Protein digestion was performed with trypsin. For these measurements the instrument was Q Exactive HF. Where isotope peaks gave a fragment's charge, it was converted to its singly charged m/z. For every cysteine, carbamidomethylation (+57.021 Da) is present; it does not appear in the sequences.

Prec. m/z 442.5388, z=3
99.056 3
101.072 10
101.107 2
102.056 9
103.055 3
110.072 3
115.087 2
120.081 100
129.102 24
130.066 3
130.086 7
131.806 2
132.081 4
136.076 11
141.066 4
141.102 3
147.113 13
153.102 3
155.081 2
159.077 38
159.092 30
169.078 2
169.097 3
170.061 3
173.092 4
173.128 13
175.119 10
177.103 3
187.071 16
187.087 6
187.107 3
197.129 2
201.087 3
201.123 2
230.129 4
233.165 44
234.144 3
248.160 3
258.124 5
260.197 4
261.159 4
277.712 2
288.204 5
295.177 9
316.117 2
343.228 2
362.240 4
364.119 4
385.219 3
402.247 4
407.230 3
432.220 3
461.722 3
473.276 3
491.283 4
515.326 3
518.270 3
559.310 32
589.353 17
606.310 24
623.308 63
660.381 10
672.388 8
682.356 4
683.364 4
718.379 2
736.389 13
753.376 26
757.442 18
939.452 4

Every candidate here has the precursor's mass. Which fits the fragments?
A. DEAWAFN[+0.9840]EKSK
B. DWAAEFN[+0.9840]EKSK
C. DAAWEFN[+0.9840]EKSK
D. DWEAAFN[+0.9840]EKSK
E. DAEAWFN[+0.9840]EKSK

Option E, DAEAWFN[+0.9840]EKSK. Counting the matched b and y ions gives 7 for A, 6 for B, 7 for C, 6 for D and 9 for E.

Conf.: very strong, 99%
Matched peaks: 101.107 is K immonium | 102.056 is E immonium | 120.081 is F immonium | 129.102 is y1-H2O+ | 130.086 is y1-NH3+ | 147.113 is y1+ | 159.077 is a2+ | 159.092 is W immonium | 187.071 is b2+ | 234.144 is y2+ | 316.117 is b3+ | 362.240 is y3+ | 461.722 is y7-NH3++ | 473.276 is y4-H2O+ | 491.283 is y4+ | 606.310 is y5+ | 753.376 is y6+ | 939.452 is y7+